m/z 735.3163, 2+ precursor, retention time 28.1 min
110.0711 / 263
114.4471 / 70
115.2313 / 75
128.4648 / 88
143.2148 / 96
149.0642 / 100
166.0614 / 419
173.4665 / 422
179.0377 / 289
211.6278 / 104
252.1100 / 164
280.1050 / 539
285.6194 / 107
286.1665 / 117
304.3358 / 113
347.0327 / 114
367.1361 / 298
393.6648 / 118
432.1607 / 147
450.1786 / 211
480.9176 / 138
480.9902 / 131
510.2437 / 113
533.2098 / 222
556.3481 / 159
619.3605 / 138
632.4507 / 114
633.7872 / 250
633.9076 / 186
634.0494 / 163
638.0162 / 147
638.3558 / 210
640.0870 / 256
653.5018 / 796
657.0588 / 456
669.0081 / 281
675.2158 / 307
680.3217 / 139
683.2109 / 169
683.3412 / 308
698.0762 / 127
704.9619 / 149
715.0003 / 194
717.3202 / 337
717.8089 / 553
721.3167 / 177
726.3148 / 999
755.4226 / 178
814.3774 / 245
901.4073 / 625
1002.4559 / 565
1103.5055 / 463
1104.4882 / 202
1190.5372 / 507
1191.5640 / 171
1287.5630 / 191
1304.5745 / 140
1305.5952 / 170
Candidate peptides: {"[Formyl]-HNSTTSSTSSGGYR": 0.40}
Identified fragments:
110.0711 / 263 [immonium H]
114.4471 / 70 [none]
115.2313 / 75 [none]
128.4648 / 88 [none]
143.2148 / 96 [none]
149.0642 / 100 [none]
166.0614 / 419 [b1]
173.4665 / 422 [none]
179.0377 / 289 [none]
211.6278 / 104 [none]
252.1100 / 164 [a2]
280.1050 / 539 [b2]
285.6194 / 107 [none]
286.1665 / 117 [none]
304.3358 / 113 [none]
347.0327 / 114 [none]
367.1361 / 298 [b3]
393.6648 / 118 [none]
432.1607 / 147 [none]
450.1786 / 211 [b4-H2O]
480.9176 / 138 [none]
480.9902 / 131 [none]
510.2437 / 113 [none]
533.2098 / 222 [none]
556.3481 / 159 [none]
619.3605 / 138 [none]
632.4507 / 114 [none]
633.7872 / 250 [none]
633.9076 / 186 [none]
634.0494 / 163 [none]
638.0162 / 147 [none]
638.3558 / 210 [none]
640.0870 / 256 [none]
653.5018 / 796 [none]
657.0588 / 456 [none]
669.0081 / 281 [none]
675.2158 / 307 [none]
680.3217 / 139 [none]
683.2109 / 169 [none]
683.3412 / 308 [none]
698.0762 / 127 [none]
704.9619 / 149 [none]
715.0003 / 194 [none]
717.3202 / 337 [none]
717.8089 / 553 [none]
721.3167 / 177 [none]
726.3148 / 999 [precursor-H2O^2+]
755.4226 / 178 [none]
814.3774 / 245 [y8]
901.4073 / 625 [y9]
1002.4559 / 565 [y10]
1103.5055 / 463 [y11]
1104.4882 / 202 [none]
1190.5372 / 507 [y12]
1191.5640 / 171 [none]
1287.5630 / 191 [y13-NH3]
1304.5745 / 140 [y13]
1305.5952 / 170 [none]

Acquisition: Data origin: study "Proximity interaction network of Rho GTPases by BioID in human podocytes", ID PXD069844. Source organism: Homo sapiens. Conditions of this sample: material: immortalized podocytes, streptavidin pulldown; treatment: BioID bait Rac1; genotype: nucleotide-free mutant. Protein digestion was performed with trypsin. Recorded on Orbitrap Fusion.